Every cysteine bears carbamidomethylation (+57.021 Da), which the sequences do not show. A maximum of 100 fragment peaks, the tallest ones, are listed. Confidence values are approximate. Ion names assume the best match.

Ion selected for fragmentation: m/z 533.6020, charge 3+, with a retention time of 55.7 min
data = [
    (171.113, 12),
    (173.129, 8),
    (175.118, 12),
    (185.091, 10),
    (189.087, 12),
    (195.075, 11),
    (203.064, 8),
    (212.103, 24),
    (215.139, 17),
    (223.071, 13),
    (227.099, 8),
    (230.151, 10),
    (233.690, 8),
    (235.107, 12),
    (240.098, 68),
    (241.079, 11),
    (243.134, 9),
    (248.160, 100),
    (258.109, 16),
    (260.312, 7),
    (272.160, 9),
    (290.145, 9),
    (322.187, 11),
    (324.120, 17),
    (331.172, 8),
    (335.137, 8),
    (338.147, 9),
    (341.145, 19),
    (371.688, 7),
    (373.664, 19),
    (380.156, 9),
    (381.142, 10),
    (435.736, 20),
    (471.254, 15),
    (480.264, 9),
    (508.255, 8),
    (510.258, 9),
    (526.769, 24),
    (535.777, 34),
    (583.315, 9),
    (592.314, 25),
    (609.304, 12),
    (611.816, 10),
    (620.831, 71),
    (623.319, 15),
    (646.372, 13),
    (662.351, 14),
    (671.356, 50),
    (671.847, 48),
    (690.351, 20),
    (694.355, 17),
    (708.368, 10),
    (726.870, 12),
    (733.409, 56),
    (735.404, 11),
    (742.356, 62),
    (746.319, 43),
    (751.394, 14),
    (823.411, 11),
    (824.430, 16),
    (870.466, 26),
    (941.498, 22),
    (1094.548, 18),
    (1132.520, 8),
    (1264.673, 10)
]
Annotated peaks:
171.113	int(GL)
215.139	int(LE-28)
230.151	y2-18
240.098	b2-18
241.079	b2-17
243.134	int(LE)
248.160	y2
258.109	b2
272.160	int(TGL)
338.147	int(EAH)
341.145	b3-18
435.736	y8^2
471.254	y9^2
526.769	y10-18^2
535.777	y10^2
583.315	y11-18^2
592.314	y11^2
611.816	y12-18^2
620.831	y12^2
646.372	y6
662.351	y13-18^2
671.356	y13^2
726.870	y14-17^2
733.409	y7
870.466	y8
941.498	y9
Shortlist:
1. EQTGLEAHSLGLDTK (near certain, 99%)
Modifications: none; Chemical formula: C67H111N19O26; Monoisotopic mass: 1597.7948 Da; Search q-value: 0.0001; Species: Cricetulus griseus

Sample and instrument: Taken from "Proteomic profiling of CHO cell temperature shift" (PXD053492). Sample from Cricetulus griseus. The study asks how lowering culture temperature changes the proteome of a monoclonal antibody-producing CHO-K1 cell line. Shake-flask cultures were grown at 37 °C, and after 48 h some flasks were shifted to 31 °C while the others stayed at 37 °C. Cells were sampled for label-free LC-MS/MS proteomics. Experimental condition: strain: CHO-K1 (monoclonal antibody producing); material: cells; medium: SFM-II; treatment: temperature shift to 31 °C. Peptides were generated by digestion with trypsin. The mass spectrometer used was Orbitrap Eclipse, with HCD as the fragmentation method.